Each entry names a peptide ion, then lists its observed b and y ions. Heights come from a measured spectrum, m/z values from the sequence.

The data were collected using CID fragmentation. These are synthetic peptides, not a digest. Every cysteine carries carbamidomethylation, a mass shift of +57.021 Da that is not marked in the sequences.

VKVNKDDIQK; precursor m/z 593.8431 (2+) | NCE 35
peak_mz=228.171 h=220 annotation=b2
peak_mz=275.171 h=70 annotation=y2
peak_mz=309.658 h=70 annotation=y5++
peak_mz=327.239 h=150 annotation=b3
peak_mz=373.706 h=30 annotation=y6++
peak_mz=388.255 h=370 annotation=y3
peak_mz=430.727 h=20 annotation=y7++
peak_mz=441.282 h=50 annotation=b4
peak_mz=456.761 h=40 annotation=b8++
peak_mz=480.261 h=200 annotation=y8++
peak_mz=503.282 h=350 annotation=y4
peak_mz=520.790 h=90 annotation=b9++
peak_mz=544.309 h=480 annotation=y9++
peak_mz=569.377 h=150 annotation=b5
peak_mz=618.309 h=260 annotation=y5
peak_mz=684.404 h=120 annotation=b6
peak_mz=746.404 h=170 annotation=y6
peak_mz=799.431 h=480 annotation=b7
peak_mz=860.447 h=550 annotation=y7
peak_mz=912.515 h=220 annotation=b8
peak_mz=959.516 h=1000 annotation=y8
peak_mz=1040.573 h=330 annotation=b9

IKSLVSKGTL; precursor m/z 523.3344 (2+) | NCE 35
peak_mz=233.150 h=20 annotation=y2
peak_mz=242.186 h=180 annotation=b2
peak_mz=329.218 h=40 annotation=b3
peak_mz=407.263 h=20 annotation=b8++
peak_mz=418.266 h=40 annotation=y4
peak_mz=442.302 h=60 annotation=b4
peak_mz=457.787 h=170 annotation=b9++
peak_mz=466.792 h=310 annotation=y9++
peak_mz=505.298 h=360 annotation=y5
peak_mz=541.371 h=80 annotation=b5
peak_mz=604.366 h=150 annotation=y6
peak_mz=628.403 h=20 annotation=b6
peak_mz=717.451 h=140 annotation=y7
peak_mz=756.498 h=40 annotation=b7
peak_mz=804.483 h=1000 annotation=y8
peak_mz=813.519 h=10 annotation=b8
peak_mz=914.567 h=20 annotation=b9
peak_mz=932.578 h=20 annotation=y9

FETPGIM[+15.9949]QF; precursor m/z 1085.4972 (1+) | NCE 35
peak_mz=441.180 h=40 annotation=y3
peak_mz=554.264 h=20 annotation=y4
peak_mz=645.324 h=20 annotation=b6
peak_mz=708.339 h=1000 annotation=y6
peak_mz=792.360 h=90 annotation=b7
peak_mz=809.386 h=380 annotation=y7
peak_mz=920.418 h=170 annotation=b8

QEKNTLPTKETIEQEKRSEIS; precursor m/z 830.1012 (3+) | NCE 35
peak_mz=258.108 h=40 annotation=b2
peak_mz=360.206 h=80 annotation=y6++
peak_mz=456.743 h=40 annotation=b8++
peak_mz=553.278 h=40 annotation=y9++
peak_mz=585.312 h=120 annotation=b10++
peak_mz=591.310 h=360 annotation=y5
peak_mz=601.294 h=200 annotation=b5
peak_mz=609.820 h=160 annotation=y10++
peak_mz=635.836 h=120 annotation=b11++
peak_mz=660.344 h=400 annotation=y11++
peak_mz=692.378 h=80 annotation=b12++
peak_mz=714.378 h=200 annotation=b6
peak_mz=719.405 h=880 annotation=y6
peak_mz=724.865 h=320 annotation=y12++
peak_mz=788.912 h=1000 annotation=y13++
peak_mz=811.431 h=200 annotation=b7
peak_mz=820.928 h=120 annotation=b14++
peak_mz=848.447 h=200 annotation=y7
peak_mz=885.449 h=280 annotation=b15++
peak_mz=912.479 h=80 annotation=b8
peak_mz=944.505 h=880 annotation=y16++
peak_mz=949.497 h=600 annotation=b16++
peak_mz=976.506 h=360 annotation=y8
peak_mz=1027.547 h=160 annotation=b17++
peak_mz=1040.573 h=80 annotation=b9
peak_mz=1105.548 h=480 annotation=y9
peak_mz=1135.585 h=200 annotation=b19++
peak_mz=1169.616 h=120 annotation=b10
peak_mz=1218.632 h=120 annotation=y10
peak_mz=1270.664 h=40 annotation=b11
peak_mz=1319.680 h=200 annotation=y11
peak_mz=1448.723 h=80 annotation=y12